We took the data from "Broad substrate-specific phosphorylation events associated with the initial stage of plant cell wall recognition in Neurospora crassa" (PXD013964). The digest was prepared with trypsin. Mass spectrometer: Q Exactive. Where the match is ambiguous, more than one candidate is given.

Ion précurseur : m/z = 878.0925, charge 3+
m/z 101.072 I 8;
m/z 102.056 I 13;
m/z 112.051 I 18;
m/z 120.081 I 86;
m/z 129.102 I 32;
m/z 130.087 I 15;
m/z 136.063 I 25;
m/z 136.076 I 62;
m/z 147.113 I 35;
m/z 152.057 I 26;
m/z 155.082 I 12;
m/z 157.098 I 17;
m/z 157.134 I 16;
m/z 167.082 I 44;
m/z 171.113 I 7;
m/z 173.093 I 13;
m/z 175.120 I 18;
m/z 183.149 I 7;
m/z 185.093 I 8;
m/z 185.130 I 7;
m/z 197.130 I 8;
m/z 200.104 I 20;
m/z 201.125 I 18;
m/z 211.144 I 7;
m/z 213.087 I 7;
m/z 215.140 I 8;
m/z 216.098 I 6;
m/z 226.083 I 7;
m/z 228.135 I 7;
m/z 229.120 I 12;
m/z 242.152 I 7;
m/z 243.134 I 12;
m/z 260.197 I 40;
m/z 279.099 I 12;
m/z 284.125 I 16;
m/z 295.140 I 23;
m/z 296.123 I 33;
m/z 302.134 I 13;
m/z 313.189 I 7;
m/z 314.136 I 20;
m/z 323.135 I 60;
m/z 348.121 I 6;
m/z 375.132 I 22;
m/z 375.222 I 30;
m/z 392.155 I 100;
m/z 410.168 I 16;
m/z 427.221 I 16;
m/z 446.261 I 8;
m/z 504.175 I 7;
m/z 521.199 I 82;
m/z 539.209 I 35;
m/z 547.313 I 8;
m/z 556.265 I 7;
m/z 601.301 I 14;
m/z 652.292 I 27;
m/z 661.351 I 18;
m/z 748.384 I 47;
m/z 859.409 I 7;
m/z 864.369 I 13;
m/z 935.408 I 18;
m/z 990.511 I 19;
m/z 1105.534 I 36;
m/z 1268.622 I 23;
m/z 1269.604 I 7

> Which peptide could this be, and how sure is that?
1. (-17.03)-QNPSELETAVAGALYDLESNTADLK | confident, 99%

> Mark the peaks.
y1 at 147.113, y2 at 260.197, y3 at 375.222, y4 at 446.261, y5 at 547.313, y6 at 661.351, y7 at 748.384, y9 at 990.511, y10 at 1105.534, b2 at 226.083, b3 at 323.135, b4 at 410.168, b5 at 539.209, b6 at 652.292, y1-H2O at 129.102, y1-NH3 at 130.087, y8-H2O at 859.409, b4-H2O at 392.155, b5-H2O at 521.199, b8-H2O at 864.369, b9-H2O at 935.408, a3 at 295.140, internal TA-H2O at 155.082, internal PS-CO at 157.098, internal AL-CO at 157.134, internal PS-H2O at 167.082, internal AV at 171.113, internal TA at 173.093, internal PS at 185.093, internal AL at 185.130, internal AGA at 200.104, internal DL-CO at 201.125, internal EL-CO at 215.140, internal NT at 216.098, internal VAG at 228.135, internal DL at 229.120, internal AVA at 242.152, internal EL at 243.134, internal YD at 279.099, internal ETA-H2O at 284.125, internal PSE-H2O at 296.123, internal ETA at 302.134, internal AGAL at 313.189, internal PSE at 314.136, internal PSEL at 427.221, internal PSELE at 556.265, imm(Q) at 101.072, imm(E) at 102.056, imm(Y) at 136.076

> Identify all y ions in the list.
y1, y2, y3, y4, y5, y6, y7, y9 and y10.

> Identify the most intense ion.
The identity of the m/z 392.155 peak is b4-H2O: the first 4 residues (QNPS), charge 1+ after loss of water.

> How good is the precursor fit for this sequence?
Theory gives m/z 878.0923; the error is then +0.2 ppm.

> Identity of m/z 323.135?
m/z 323.135 is b3: the first 3 residues (QNP), charge 1+.